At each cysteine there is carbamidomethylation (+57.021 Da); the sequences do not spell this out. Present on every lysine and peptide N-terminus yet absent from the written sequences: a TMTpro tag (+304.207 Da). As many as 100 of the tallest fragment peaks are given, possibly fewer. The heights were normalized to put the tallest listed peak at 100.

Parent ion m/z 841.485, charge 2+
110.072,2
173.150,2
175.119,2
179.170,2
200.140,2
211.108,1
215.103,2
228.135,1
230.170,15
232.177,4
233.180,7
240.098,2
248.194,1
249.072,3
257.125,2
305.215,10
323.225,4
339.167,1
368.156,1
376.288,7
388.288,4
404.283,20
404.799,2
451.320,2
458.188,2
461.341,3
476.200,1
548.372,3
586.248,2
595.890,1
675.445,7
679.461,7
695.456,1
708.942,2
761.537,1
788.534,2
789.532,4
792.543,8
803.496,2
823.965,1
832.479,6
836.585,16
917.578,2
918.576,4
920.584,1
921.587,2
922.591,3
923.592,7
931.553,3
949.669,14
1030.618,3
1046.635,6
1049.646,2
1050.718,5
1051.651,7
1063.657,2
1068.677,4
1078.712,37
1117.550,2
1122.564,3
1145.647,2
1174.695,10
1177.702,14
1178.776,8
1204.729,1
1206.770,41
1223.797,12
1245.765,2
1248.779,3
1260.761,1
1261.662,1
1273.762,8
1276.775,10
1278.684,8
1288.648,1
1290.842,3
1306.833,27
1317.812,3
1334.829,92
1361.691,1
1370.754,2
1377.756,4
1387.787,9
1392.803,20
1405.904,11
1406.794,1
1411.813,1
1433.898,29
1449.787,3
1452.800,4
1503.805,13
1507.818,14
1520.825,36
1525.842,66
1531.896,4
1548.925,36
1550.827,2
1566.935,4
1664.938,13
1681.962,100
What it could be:
- VKLEQQVDD	99%
Theoretical neutral mass: 1680.9543 Da | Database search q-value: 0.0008 | Measured neutral mass: 1680.955 Da | Residues the ladder does not order: none
Annotated peaks: parent at 1681.962, b6 at 1334.829, b5 at 1206.770, b4 at 1078.712, b8 at 1548.925, b7 at 1433.898, a6 at 1306.833, b1 at 404.283, b2 at 836.585, b3 at 949.669, a7 at 1405.904, whole tag at 305.215, y8 at 1278.684, a5 at 1178.776, a1 at 376.288, parent-H2O²⁺ at 832.479, a4 at 1050.718, b8-NH3 at 1531.896, y2 at 249.072, b6-NH3 at 1317.812, y4-H2O at 458.188, b7-NH3²⁺ at 708.942, y5-H2O at 586.248, int. KLEQ at 803.496, y8-NH3 at 1261.662, y4 at 476.200

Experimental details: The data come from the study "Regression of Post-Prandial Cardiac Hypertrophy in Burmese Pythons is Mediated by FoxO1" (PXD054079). Origin (species): Python bivittatus. The sample: material: heart ventricle tissue; mixed: pooled feeding timepoints (TMT multiplex). Enzyme: trypsin. What were the spectra measured on? Q Exactive HF-X. Fragment m/z values are singly charged equivalents where a charge could be assigned, and as recorded otherwise.